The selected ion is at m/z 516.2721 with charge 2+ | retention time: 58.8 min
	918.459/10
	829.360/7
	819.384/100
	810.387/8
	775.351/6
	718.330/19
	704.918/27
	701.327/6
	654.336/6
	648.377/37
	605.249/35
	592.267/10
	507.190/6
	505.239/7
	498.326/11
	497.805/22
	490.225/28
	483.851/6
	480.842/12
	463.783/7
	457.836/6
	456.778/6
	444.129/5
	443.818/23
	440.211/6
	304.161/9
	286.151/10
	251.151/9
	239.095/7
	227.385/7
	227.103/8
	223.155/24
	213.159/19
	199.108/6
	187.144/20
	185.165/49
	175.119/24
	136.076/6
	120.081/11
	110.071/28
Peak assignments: y1 (175.12) | y2 (304.16) | y4 (490.23) | y5 (605.25) | y6 (718.33) | y7 (819.38) | y8 (918.46) | b2 (213.16) | y2-H2O (286.15) | a2 (185.17)
Best match: LVTLDGEER, probability 99%
Formula: C43H74N12O17 | Calculated monoisotopic mass: 1030.5295 Da | Error: +0.2 ppm | Intensity explained: 47% | Cleavages seen: 7 of 8 | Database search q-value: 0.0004 | From protein: Phenylalanine--tRNA ligase beta subunit (pheT, Q97S34) | Protein positions: 293-301

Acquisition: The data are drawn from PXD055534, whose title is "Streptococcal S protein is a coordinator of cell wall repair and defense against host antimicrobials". Species sampled: Streptococcus pneumoniae D39. The study examines how the conserved streptococcal S protein (Ess) coordinates cell wall repair and modification in Streptococcus pneumoniae. Proteins interacting with the S protein were identified by GFP-Trap pull-down of a GFP-Ess fusion strain compared with a strain expressing GFP alone as a negative control, followed by LC-MS/MS. Cells grown in C+Y to OD600 0.2, detergent lysis and sonication, GFP-Trap pull-down; on-bead miST digestion (deoxycholate, chloroacetamide, Trypsin/LysC), SCX desalting; LC-MS/MS on Orbitrap Exploris 480. Conditions of this sample: strain: D39; material: cell lysate; medium: C+Y medium; time: exponential phase (OD600 0.2); extract: GFP-Trap pull-down. The protease used was trypsin. Data were collected on Orbitrap Exploris 480.